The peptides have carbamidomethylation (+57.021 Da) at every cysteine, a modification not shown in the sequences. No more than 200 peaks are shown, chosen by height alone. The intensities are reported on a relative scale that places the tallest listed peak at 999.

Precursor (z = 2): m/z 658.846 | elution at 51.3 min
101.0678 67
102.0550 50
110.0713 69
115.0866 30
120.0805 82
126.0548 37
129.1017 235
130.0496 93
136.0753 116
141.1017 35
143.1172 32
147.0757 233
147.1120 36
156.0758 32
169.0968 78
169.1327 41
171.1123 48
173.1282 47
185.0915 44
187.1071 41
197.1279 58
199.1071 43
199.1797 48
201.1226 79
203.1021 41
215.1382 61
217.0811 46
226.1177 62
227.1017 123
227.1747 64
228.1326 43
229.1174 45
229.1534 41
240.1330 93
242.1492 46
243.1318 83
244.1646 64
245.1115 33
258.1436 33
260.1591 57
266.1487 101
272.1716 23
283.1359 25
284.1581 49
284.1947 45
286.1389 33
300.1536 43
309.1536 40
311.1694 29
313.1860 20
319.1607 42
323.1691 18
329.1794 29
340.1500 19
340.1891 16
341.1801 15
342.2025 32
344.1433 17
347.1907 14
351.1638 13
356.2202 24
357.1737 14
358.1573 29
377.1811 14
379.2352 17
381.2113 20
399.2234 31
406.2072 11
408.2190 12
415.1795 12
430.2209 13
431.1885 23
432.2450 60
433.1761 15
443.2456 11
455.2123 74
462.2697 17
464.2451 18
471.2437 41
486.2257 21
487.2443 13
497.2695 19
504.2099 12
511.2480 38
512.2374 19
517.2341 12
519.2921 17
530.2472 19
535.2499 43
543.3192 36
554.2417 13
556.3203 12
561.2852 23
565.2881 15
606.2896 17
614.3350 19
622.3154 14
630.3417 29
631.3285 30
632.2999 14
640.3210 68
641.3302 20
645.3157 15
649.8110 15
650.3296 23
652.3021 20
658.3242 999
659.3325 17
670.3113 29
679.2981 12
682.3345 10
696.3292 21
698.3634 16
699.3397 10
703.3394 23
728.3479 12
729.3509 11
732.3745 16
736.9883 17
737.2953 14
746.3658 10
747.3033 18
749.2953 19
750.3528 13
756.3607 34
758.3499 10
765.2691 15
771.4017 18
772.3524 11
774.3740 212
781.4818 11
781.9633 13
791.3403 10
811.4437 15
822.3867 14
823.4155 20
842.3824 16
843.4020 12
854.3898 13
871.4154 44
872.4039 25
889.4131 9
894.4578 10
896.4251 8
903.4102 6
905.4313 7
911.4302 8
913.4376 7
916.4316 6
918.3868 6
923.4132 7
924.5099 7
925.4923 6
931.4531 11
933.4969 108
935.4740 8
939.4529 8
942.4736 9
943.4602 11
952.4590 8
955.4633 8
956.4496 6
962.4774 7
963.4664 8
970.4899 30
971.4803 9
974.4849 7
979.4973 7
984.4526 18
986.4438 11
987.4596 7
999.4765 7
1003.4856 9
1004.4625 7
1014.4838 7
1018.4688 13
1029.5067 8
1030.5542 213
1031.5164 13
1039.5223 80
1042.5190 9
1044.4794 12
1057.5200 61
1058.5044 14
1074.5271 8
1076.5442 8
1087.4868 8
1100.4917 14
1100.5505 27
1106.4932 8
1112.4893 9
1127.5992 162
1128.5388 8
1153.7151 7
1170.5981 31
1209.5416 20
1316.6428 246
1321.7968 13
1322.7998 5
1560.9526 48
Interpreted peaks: imm E = 102.0550 | y1-17 = 130.0496 | imm Y = 136.0753 | y1 = 147.0757 | int PAA = 240.1330 | y2-18 = 242.1492 | y2-17 = 243.1318 | y2 = 260.1591 | int PVS-18 = 266.1487 | int PVS = 284.1581 | y3-18 = 329.1794 | y3 = 347.1907 | b4 = 406.2072 | b5-18 = 517.2341 | b5 = 535.2499 | y5 = 543.3192 | y12^2+ = 630.3417 | b6 = 632.2999 | precursor-17^2+ = 650.3296 | b7 = 703.3394 | b8-18 = 756.3607 | b8 = 774.3740 | b9-17 = 854.3898 | b9 = 871.4154 | y9-17 = 894.4578 | b10 = 970.4899 | b11-18 = 1039.5223 | b11 = 1057.5200 | b12 = 1170.5981
Top hit: GGYKEPAAPVSIQ (confident)
Elemental formula: C59H93N15O19
Monoisotopic mass: 1315.6772 Da
Share of listed intensity explained: 22%
Backbone bonds with an ion: 10 of 12
Precursor neutral mass: 1315.677 Da
Residues the ladder does not order: G2-K4

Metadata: Organism(s): Mus musculus. Take into account that no protease digestion was applied to these peptides. Acquisition was done on Q Exactive.